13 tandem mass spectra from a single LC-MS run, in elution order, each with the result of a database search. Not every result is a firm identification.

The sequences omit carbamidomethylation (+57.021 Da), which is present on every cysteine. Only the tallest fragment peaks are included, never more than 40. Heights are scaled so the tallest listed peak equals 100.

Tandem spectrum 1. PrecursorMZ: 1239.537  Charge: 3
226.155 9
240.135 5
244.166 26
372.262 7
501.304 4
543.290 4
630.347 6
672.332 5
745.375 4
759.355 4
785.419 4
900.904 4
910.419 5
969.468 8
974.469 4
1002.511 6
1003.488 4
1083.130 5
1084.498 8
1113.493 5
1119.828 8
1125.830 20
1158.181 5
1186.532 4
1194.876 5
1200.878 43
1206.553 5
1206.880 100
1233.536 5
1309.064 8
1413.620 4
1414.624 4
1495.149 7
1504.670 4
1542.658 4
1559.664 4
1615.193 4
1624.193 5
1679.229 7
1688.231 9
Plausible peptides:
1. DACVEN(deam)M(ox)AQLPQSEIVS(ph)DKEEKTEPASNSEQR, very weak, 15%
2. DACVENM(ox)AQLPQSEIVS(ph)DKEEKTEPASNSEQR with an M+1 precursor, very weak, 5%
3. DACVENM(ox)AQLPQS(ph)EIVSDKEEKTEPASNSEQR with an M+1 precursor, very weak, 5%
Assignments for the first candidate:
226.155 9 "none"
240.135 5 "none"
244.166 26 "none"
372.262 7 "none"
501.304 4 "none"
543.290 4 "none"
630.347 6 "none"
672.332 5 "none"
745.375 4 "none"
759.355 4 "none"
785.419 4 "none"
900.904 4 "none"
910.419 5 "none"
969.468 8 "none"
974.469 4 "none"
1002.511 6 "none"
1003.488 4 "none"
1083.130 5 "none"
1084.498 8 "none"
1113.493 5 "none"
1119.828 8 "none"
1125.830 20 "none"
1158.181 5 "none"
1186.532 4 "none"
1194.876 5 "none"
1200.878 43 "none"
1206.553 5 "none"
1206.880 100 "p-98^3"
1233.536 5 "p-18^3"
1309.064 8 "none"
1413.620 4 "none"
1414.624 4 "b25-98^2"
1495.149 7 "none"
1504.670 4 "y13"
1542.658 4 "b27^2"
1559.664 4 "none"
1615.193 4 "none"
1624.193 5 "none"
1679.229 7 "none"
1688.231 9 "none"

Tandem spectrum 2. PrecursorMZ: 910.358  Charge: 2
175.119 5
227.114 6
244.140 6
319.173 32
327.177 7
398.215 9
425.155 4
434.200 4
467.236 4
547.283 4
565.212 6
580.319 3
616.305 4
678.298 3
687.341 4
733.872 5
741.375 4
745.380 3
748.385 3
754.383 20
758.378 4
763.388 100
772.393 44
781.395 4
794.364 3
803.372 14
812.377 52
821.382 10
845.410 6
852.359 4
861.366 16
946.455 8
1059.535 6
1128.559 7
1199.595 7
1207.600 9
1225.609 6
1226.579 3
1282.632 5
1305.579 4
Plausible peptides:
1. SRT(ph)AS(ph)LTSAAS(ph)IDGSR, strong, 95%
Molecular formula: C62H113N22O35P3
Calculated mass: 1818.6952 Da
Species: Mus musculus
Residues whose order the peaks leave open: S1-R2, A4-S11, G14-S15
Assignments:
175.119 5 "y1"
227.114 6 "b2-17"
244.140 6 "b2"
319.173 32 "y3"
327.177 7 "b3-98"
398.215 9 "b4-98"
425.155 4 "b3"
434.200 4 "y4"
467.236 4 "none"
547.283 4 "y5"
565.212 6 "b5-98"
580.319 3 "none"
616.305 4 "y6-98"
678.298 3 "b6-98"
687.341 4 "y7-98"
733.872 5 "none"
741.375 4 "none"
745.380 3 "none"
748.385 3 "none"
754.383 20 "none"
758.378 4 "y8-98"
763.388 100 "none"
772.393 44 "none"
781.395 4 "none"
794.364 3 "none"
803.372 14 "none"
812.377 52 "none"
821.382 10 "none"
845.410 6 "y9-98"
852.359 4 "none"
861.366 16 "p-98^2"
946.455 8 "y10-98"
1059.535 6 "y11-98"
1128.559 7 "none"
1199.595 7 "none"
1207.600 9 "none"
1225.609 6 "none"
1226.579 3 "none"
1282.632 5 "none"
1305.579 4 "none"

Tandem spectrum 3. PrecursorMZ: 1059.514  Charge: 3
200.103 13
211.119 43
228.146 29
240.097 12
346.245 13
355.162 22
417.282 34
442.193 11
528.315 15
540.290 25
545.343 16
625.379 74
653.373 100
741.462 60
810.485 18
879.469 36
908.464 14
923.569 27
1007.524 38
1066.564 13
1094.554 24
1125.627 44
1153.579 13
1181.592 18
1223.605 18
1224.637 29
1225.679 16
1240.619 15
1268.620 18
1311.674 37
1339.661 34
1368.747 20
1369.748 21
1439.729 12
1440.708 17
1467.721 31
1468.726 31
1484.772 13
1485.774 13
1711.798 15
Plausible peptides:
1. ARPSQLPEQSSSAQQN(deam)GSVSDIS(ph)PVQAAKK, moderate, 75%
2. ARPSQLPEQSSSAQQNGSVSDIS(ph)PVQAAKK with an M+1 precursor, very weak, 10%
A deamidated peptide is hard to tell from a heavier isotope of the unmodified one.
Species: Mus musculus
Assignments for the first candidate:
200.103 13 "int(AQ)"
211.119 43 "b2-17"
228.146 29 "b2"
240.097 12 "none"
346.245 13 "y3"
355.162 22 "int(PEQ)"
417.282 34 "y4"
442.193 11 "int(PEQS)"
528.315 15 "y5-17"
540.290 25 "b5"
545.343 16 "y5"
625.379 74 "a6"
653.373 100 "b6"
741.462 60 "y7"
810.485 18 "y8-98"
879.469 36 "b8"
908.464 14 "y8"
923.569 27 "y9-98"
1007.524 38 "b9"
1066.564 13 "a10"
1094.554 24 "b10"
1125.627 44 "y11-98"
1153.579 13 "none"
1181.592 18 "b11"
1223.605 18 "y11"
1224.637 29 "none"
1225.679 16 "none"
1240.619 15 "none"
1268.620 18 "b12"
1311.674 37 "a13"
1339.661 34 "b13"
1368.747 20 "y14-98"
1369.748 21 "y14-98 13C"
1439.729 12 "a14"
1440.708 17 "none"
1467.721 31 "b14"
1468.726 31 "b14 13C"
1484.772 13 "none"
1485.774 13 "none"
1711.798 15 "none"

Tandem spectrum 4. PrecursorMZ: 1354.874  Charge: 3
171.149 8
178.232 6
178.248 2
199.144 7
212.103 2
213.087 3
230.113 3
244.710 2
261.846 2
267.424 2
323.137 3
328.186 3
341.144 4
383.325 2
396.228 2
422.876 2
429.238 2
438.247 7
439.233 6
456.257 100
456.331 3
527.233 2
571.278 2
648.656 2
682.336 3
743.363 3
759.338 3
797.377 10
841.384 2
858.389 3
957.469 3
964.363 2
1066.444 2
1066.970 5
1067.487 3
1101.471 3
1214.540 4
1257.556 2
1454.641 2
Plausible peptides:
1. VVETQWDVSSAAS(ph)PES(ph)PEECARPEEPAS(ph)PEDPPSR, very weak, 35%
2. VVETQWDVSS(ph)AAS(ph)PESPEECARPEEPAS(ph)PEDPPSR, very weak, 15%
3. VVETQWDVS(ph)SAAS(ph)PESPEECARPEEPAS(ph)PEDPPSR, very weak, 10%
4. VVETQWDVSS(ph)AASPES(ph)PEECARPEEPAS(ph)PEDPPSR, very weak, 10%
Too few site-determining ions to place the modification firmly.
Assignments for the first candidate:
171.149 8 "a2"
178.232 6 "none"
178.248 2 "none"
199.144 7 "b2"
212.103 2 "int(TQ-18)"
213.087 3 "int(DP)"
230.113 3 "int(TQ)"
244.710 2 "none"
261.846 2 "none"
267.424 2 "none"
323.137 3 "none"
328.186 3 "b3"
341.144 4 "none"
383.325 2 "none"
396.228 2 "none"
422.876 2 "none"
429.238 2 "b4"
438.247 7 "y4-18"
439.233 6 "y4-17"
456.257 100 "y4"
456.331 3 "none"
527.233 2 "none"
571.278 2 "y5"
648.656 2 "none"
682.336 3 "none"
743.363 3 "b6"
759.338 3 "none"
797.377 10 "y7"
841.384 2 "b7-17"
858.389 3 "b7"
957.469 3 "b8"
964.363 2 "y8"
1066.444 2 "none"
1066.970 5 "none"
1067.487 3 "none"
1101.471 3 "none"
1214.540 4 "none"
1257.556 2 "none"
1454.641 2 "none"

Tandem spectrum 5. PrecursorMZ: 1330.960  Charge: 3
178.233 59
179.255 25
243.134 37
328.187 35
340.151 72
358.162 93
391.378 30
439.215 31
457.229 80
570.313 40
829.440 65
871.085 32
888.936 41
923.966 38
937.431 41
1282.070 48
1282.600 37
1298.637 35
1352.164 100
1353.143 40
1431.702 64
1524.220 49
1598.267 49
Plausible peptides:
1. EIDVLEFGESAPAASKEN(deam)SAAPS(ph)PGRPQSASPAKEEQK, weak, 40%
2. EIDVLEFGESAPAASKENSAAPS(ph)PGRPQ(deam)SASPAKEEQK, very weak, 10%
3. EIDVLEFGESAPAASKENSAAPSPGRPQSAS(ph)PAKEEQK with an M+1 precursor, very weak, 5%
Assignments for the first candidate:
178.233 59 "none"
179.255 25 "none"
243.134 37 "b2"
328.187 35 "int(IDV)"
340.151 72 "b3-18"
358.162 93 "b3"
391.378 30 "none"
439.215 31 "b4-18"
457.229 80 "b4"
570.313 40 "b5"
829.440 65 "y7"
871.085 32 "none"
888.936 41 "none"
923.966 38 "y18-98^2"
937.431 41 "none"
1282.070 48 "none"
1282.600 37 "none"
1298.637 35 "none"
1352.164 100 "y27-98^2"
1353.143 40 "none"
1431.702 64 "none"
1524.220 49 "none"
1598.267 49 "none"

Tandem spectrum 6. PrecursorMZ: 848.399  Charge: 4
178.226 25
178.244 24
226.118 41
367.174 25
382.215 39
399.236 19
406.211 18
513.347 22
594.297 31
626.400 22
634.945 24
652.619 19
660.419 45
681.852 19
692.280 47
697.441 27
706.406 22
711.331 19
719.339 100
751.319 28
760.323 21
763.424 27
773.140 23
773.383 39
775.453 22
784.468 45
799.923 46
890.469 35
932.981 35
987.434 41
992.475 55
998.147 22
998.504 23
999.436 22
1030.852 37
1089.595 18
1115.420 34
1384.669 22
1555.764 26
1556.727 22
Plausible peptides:
1. RLEIHGGPPQNYIS(ph)S(ph)HTSEENVSAGPAILR with an M+1 precursor, very weak, 10%
2. RLEIHGGPPQNYISS(ph)HTS(ph)EENVSAGPAILR with an M+1 precursor, very weak, 10%
3. RLEIHGGPPQNYIS(ph)SHTS(ph)EENVSAGPAILR with an M+1 precursor, very weak, 10%
4. RLEIHGGPPQNYISS(ph)HT(ph)SEENVSAGPAILR with an M+1 precursor, very weak, 5%
Too few site-determining ions to place the modification firmly.
Assignments for the first candidate:
178.226 25 "none"
178.244 24 "none"
226.118 41 "none"
367.174 25 "none"
382.215 39 "b7^2"
399.236 19 "b3"
406.211 18 "none"
513.347 22 "none"
594.297 31 "none"
626.400 22 "y6"
634.945 24 "none"
652.619 19 "none"
660.419 45 "none"
681.852 19 "b12^2"
692.280 47 "none"
697.441 27 "y7"
706.406 22 "b6"
711.331 19 "none"
719.339 100 "none"
751.319 28 "none"
760.323 21 "none"
763.424 27 "b7"
773.140 23 "none"
773.383 39 "none"
775.453 22 "none"
784.468 45 "y8"
799.923 46 "none"
890.469 35 "none"
932.981 35 "none"
987.434 41 "none"
992.475 55 "none"
998.147 22 "none"
998.504 23 "none"
999.436 22 "none"
1030.852 37 "none"
1089.595 18 "none"
1115.420 34 "none"
1384.669 22 "none"
1555.764 26 "none"
1556.727 22 "none"

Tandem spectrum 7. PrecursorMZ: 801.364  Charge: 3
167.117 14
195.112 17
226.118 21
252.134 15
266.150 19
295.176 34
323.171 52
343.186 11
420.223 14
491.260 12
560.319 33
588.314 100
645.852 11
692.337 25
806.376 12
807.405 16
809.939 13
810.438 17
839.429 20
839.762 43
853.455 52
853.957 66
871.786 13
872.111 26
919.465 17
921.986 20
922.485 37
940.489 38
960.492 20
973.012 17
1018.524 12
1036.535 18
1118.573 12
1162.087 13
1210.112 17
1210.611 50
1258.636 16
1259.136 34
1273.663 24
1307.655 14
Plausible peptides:
1. LEAKES(ph)CEDLQVLNPGSEFR with an M+1 precursor, moderate, 80%
Assignments:
167.117 14 "none"
195.112 17 "none"
226.118 21 "y3^2"
252.134 15 "none"
266.150 19 "none"
295.176 34 "none"
323.171 52 "none"
343.186 11 "none"
420.223 14 "none"
491.260 12 "none"
560.319 33 "none"
588.314 100 "none"
645.852 11 "none"
692.337 25 "y6"
806.376 12 "y7"
807.405 16 "none"
809.939 13 "none"
810.438 17 "none"
839.429 20 "none"
839.762 43 "none"
853.455 52 "none"
853.957 66 "none"
871.786 13 "none"
872.111 26 "none"
919.465 17 "y8"
921.986 20 "none"
922.485 37 "none"
940.489 38 "none"
960.492 20 "none"
973.012 17 "none"
1018.524 12 "y9"
1036.535 18 "none"
1118.573 12 "none"
1162.087 13 "none"
1210.112 17 "none"
1210.611 50 "none"
1258.636 16 "none"
1259.136 34 "none"
1273.663 24 "none"
1307.655 14 "none"

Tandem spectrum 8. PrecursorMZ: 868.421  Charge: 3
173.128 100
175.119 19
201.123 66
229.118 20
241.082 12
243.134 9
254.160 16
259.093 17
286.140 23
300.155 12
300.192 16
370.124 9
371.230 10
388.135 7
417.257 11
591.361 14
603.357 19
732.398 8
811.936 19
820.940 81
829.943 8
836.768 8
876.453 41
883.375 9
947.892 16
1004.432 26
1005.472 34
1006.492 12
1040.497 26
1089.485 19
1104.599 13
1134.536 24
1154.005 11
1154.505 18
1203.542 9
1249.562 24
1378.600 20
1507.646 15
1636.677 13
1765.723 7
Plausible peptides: unidentified

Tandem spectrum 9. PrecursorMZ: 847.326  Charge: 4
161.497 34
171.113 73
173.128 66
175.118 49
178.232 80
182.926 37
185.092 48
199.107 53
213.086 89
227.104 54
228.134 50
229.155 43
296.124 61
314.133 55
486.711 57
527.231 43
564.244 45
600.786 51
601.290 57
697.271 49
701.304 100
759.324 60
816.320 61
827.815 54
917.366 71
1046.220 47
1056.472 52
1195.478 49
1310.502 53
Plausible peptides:
1. TPDTDFTGHS(ph)LFDSDVEMDDYTDHEQCK with an M+1 precursor, very weak, 35%
2. TPDTDFTGHSLFDS(ph)DVEMDDYTDHEQCK with an M+1 precursor, very weak, 30%
3. TPDTDFT(ph)GHSLFDSDVEMDDYTDHEQCK with an M+1 precursor, very weak, 15%
4. T(ph)PDTDFTGHSLFDSDVEMDDYTDHEQCK with an M+1 precursor, very weak, 5%
Too few site-determining ions to place the modification firmly.
Species: Mus musculus
Assignments for the first candidate:
161.497 34 "none"
171.113 73 "a2"
173.128 66 "none"
175.118 49 "none"
178.232 80 "none"
182.926 37 "none"
185.092 48 "int(PD-28)"
199.107 53 "b2"
213.086 89 "int(PD)"
227.104 54 "none"
228.134 50 "none"
229.155 43 "none"
296.124 61 "b3-18"
314.133 55 "b3"
486.711 57 "b9^2"
527.231 43 "none"
564.244 45 "y4"
600.786 51 "none"
601.290 57 "none"
697.271 49 "none"
701.304 100 "y5"
759.324 60 "none"
816.320 61 "y6"
827.815 54 "none"
917.366 71 "y7"
1046.220 47 "none"
1056.472 52 "none"
1195.478 49 "y9"
1310.502 53 "y10"

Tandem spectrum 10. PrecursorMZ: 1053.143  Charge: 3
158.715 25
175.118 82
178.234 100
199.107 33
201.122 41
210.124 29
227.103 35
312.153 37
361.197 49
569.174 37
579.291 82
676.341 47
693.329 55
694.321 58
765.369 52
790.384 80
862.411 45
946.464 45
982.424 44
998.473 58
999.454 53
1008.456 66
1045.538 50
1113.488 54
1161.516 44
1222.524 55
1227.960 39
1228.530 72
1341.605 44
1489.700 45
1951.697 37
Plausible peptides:
1. AALSHSGS(ph)PGVVPEGNGAFLDDAHNVSEWR with an M+1 precursor, weak, 45%
2. AALSHS(ph)GSPGVVPEGNGAFLDDAHNVSEWR with an M+1 precursor, very weak, 15%
3. AALS(ph)HSGSPGVVPEGNGAFLDDAHNVSEWR with an M+1 precursor, very weak, 15%
4. AALS(ph)HSGSPGVVPEGN(deam)GAFLDDAHNVSEWR, very weak, 10%
Species: Mus musculus
Assignments for the first candidate:
158.715 25 "none"
175.118 82 "y1"
178.234 100 "none"
199.107 33 "none"
201.122 41 "none"
210.124 29 "none"
227.103 35 "none"
312.153 37 "none"
361.197 49 "y2"
569.174 37 "none"
579.291 82 "none"
676.341 47 "y5"
693.329 55 "b8-98"
694.321 58 "none"
765.369 52 "none"
790.384 80 "y6"
862.411 45 "none"
946.464 45 "b11-98"
982.424 44 "none"
998.473 58 "y8"
999.454 53 "none"
1008.456 66 "none"
1045.538 50 "b12-98"
1113.488 54 "y9"
1161.516 44 "none"
1222.524 55 "none"
1227.960 39 "none"
1228.530 72 "y10"
1341.605 44 "y11"
1489.700 45 "none"
1951.697 37 "none"

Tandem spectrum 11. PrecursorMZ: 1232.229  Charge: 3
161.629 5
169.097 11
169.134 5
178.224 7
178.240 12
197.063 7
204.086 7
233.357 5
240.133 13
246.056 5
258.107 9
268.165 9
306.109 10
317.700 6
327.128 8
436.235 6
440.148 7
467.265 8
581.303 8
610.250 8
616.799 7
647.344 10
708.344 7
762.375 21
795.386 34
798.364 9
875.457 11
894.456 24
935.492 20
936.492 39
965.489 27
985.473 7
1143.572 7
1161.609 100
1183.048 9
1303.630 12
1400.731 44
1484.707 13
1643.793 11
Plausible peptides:
1. KAGNLYDIS(ph)EDNS(ph)LQELDQPAAPVAVSSNASTTK with an M+1 precursor, strong, 85%
Molecular formula: C149H243N41O64P2
Calculated mass: 3692.6496 Da
Species: Mus musculus
Residues whose order the peaks leave open: K1-Y6, S9-L17, D18-Q19, P20-A22, P23-V24, S28-A30, S31-K34
Assignments:
161.629 5 "none"
169.097 11 "int(PA)"
169.134 5 "none"
178.224 7 "none"
178.240 12 "none"
197.063 7 "none"
204.086 7 "none"
233.357 5 "none"
240.133 13 "b3-17"
246.056 5 "none"
258.107 9 "int(QE)"
268.165 9 "int(APV)"
306.109 10 "none"
317.700 6 "none"
327.128 8 "none"
436.235 6 "y4"
440.148 7 "none"
467.265 8 "b5-17"
581.303 8 "y12^2"
610.250 8 "none"
616.799 7 "none"
647.344 10 "b6"
708.344 7 "y7"
762.375 21 "b7"
795.386 34 "y8"
798.364 9 "none"
875.457 11 "b8"
894.456 24 "y9"
935.492 20 "none"
936.492 39 "none"
965.489 27 "y10"
985.473 7 "none"
1143.572 7 "y12-18"
1161.609 100 "y12"
1183.048 9 "none"
1303.630 12 "none"
1400.731 44 "y15"
1484.707 13 "none"
1643.793 11 "y17"

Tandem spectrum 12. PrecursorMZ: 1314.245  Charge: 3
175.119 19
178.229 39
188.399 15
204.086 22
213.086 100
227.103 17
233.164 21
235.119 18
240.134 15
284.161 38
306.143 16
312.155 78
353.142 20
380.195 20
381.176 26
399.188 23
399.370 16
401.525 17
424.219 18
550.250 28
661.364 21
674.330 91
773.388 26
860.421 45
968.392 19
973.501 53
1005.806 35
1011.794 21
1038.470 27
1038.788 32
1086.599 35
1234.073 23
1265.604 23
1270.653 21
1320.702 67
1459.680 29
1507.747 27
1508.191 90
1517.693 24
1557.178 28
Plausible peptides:
1. FLPDVS(ph)APPPEEPHSDS(ph)EGAGSGAQPHLLSVPELCR with an M+1 precursor, very weak, 10%
2. FLPDVS(ph)APPPEEPHS(ph)DSEGAGSGAQPHLLSVPELCR with an M+1 precursor, very weak, 10%
3. FLPDVS(ph)APPPEEPHSDSEGAGS(ph)GAQPHLLSVPELCR with an M+1 precursor, very weak, 10%
4. FLPDVSAPPPEEPHS(ph)DS(ph)EGAGSGAQPHLLSVPELCR with an M+1 precursor, very weak, 5%
Too few site-determining ions to place the modification firmly.
Assignments for the first candidate:
175.119 19 "y1"
178.229 39 "none"
188.399 15 "none"
204.086 22 "none"
213.086 100 "none"
227.103 17 "none"
233.164 21 "a2"
235.119 18 "none"
240.134 15 "none"
284.161 38 "int(SVP)"
306.143 16 "none"
312.155 78 "int(PDV)"
353.142 20 "none"
380.195 20 "none"
381.176 26 "none"
399.188 23 "none"
399.370 16 "none"
401.525 17 "none"
424.219 18 "none"
550.250 28 "int(PPPEE)"
661.364 21 "none"
674.330 91 "y5"
773.388 26 "y6"
860.421 45 "y7"
968.392 19 "none"
973.501 53 "y8"
1005.806 35 "none"
1011.794 21 "none"
1038.470 27 "none"
1038.788 32 "none"
1086.599 35 "y9"
1234.073 23 "none"
1265.604 23 "none"
1270.653 21 "none"
1320.702 67 "y11"
1459.680 29 "none"
1507.747 27 "none"
1508.191 90 "y28-18^2"
1517.693 24 "none"
1557.178 28 "y29-17^2"

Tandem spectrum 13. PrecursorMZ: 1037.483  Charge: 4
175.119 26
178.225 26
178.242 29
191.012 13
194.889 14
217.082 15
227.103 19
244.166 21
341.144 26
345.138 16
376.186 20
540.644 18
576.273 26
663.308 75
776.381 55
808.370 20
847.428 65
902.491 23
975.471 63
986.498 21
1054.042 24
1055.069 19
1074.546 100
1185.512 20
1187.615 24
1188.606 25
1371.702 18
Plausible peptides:
1. AASEQQADASGGDS(ph)PKDESKPPYSYAQLIVQAISSAQDR with an M+1 precursor, very weak, 30%
2. AAS(ph)EQQADASGGDSPKDESKPPYSYAQLIVQAISSAQDR with an M+1 precursor, very weak, 15%
3. AASEQQADAS(ph)GGDSPKDESKPPYSYAQLIVQAISSAQDR with an M+1 precursor, very weak, 5%
4. AASEQQADASGGDSPKDES(ph)KPPYSYAQLIVQAISSAQDR with an M+1 precursor, very weak, 5%
Too few site-determining ions to place the modification firmly.
Assignments for the first candidate:
175.119 26 "y1"
178.225 26 "none"
178.242 29 "none"
191.012 13 "none"
194.889 14 "none"
217.082 15 "int(SE)"
227.103 19 "none"
244.166 21 "none"
341.144 26 "b4-18"
345.138 16 "int(SEQ)"
376.186 20 "none"
540.644 18 "none"
576.273 26 "y5"
663.308 75 "y6"
776.381 55 "y7"
808.370 20 "none"
847.428 65 "y8"
902.491 23 "none"
975.471 63 "y9"
986.498 21 "none"
1054.042 24 "y19^2"
1055.069 19 "none"
1074.546 100 "y10"
1185.512 20 "none"
1187.615 24 "y11"
1188.606 25 "none"
1371.702 18 "none"

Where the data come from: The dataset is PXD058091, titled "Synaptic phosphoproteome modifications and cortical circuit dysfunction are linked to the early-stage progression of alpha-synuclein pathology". In terms of species, the sample is from Mus musculus. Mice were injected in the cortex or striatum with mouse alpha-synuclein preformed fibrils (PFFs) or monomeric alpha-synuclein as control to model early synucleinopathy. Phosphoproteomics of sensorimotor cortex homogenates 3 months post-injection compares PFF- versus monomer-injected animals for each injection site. Conditions of this sample: strain: C57; material: sensorimotor cortex homogenate; treatment: alpha-synuclein preformed fibrils; time: 3 months post-injection; extract: phosphopeptide enrichment (PolyMAC). Enzyme: trypsin. How were the spectra acquired? On Orbitrap Fusion Lumos, using HCD.